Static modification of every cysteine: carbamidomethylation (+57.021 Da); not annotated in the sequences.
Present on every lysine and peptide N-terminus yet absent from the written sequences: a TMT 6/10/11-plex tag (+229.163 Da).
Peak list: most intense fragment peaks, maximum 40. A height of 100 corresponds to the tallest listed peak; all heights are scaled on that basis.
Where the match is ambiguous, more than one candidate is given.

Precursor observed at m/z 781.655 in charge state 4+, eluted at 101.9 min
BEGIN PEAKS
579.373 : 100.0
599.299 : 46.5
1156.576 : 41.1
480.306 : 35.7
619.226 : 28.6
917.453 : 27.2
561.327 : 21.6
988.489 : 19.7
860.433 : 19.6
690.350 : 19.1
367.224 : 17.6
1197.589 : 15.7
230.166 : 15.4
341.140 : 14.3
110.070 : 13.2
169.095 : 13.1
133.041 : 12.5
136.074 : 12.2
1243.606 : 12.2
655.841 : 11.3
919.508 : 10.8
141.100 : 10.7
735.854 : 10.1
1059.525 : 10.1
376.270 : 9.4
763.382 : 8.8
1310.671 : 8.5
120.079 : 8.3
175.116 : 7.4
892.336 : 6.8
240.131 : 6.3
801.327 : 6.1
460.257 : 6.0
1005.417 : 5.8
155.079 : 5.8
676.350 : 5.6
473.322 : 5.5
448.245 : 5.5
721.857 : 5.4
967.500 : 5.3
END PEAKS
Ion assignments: b3 at 579.373, b9++ at 599.299, y12 at 1156.576, b2 at 480.306, PGADYD internal at 619.226, y9 at 917.453, y5 at 561.327, y10 at 988.489, y8 at 860.433, b1 at 367.224, b9 at 1197.589, whole tag at 230.166, PGAD internal at 341.140, imm. H at 110.070, PA internal at 169.095, imm. C(cam) at 133.041, imm. Y at 136.074, y13 at 1243.606, b10++ at 655.841, b7 at 919.508, PA-CO internal at 141.100, b11++ at 735.854, y11 at 1059.525, y7 at 763.382, b10 at 1310.671, y1 at 175.116, PAA internal at 240.131, b7++ at 460.257, PG internal at 155.079, y6 at 676.350, y4 at 448.245
Candidate sequences:
- HLVPGADYDLCLLALSPAAGPSDLTATR	near certain, 99%
Chemical formula: C135[13C]4H224N35[15N]O43S
Theoretical neutral mass: 3122.6273 Da
Intensity explained: 89%
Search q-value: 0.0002
Protein match: Leucine-rich repeat and fibronectin type-III domain-containing protein 4 (Lrfn4, Q80XU8)
Order taken from the database: P4-D7, Y8-D9, L12-L15, T25-T27

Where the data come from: The specimen is from Mus musculus. Sample conditions: run type: fraction series; material: striatum; mixed conditions: vehicle + L-dopa and sitagliptin + L-dopa; fraction: fraction 09. The protease used was trypsin. Note that the data were acquired on Orbitrap Exploris 240 with HCD fragmentation.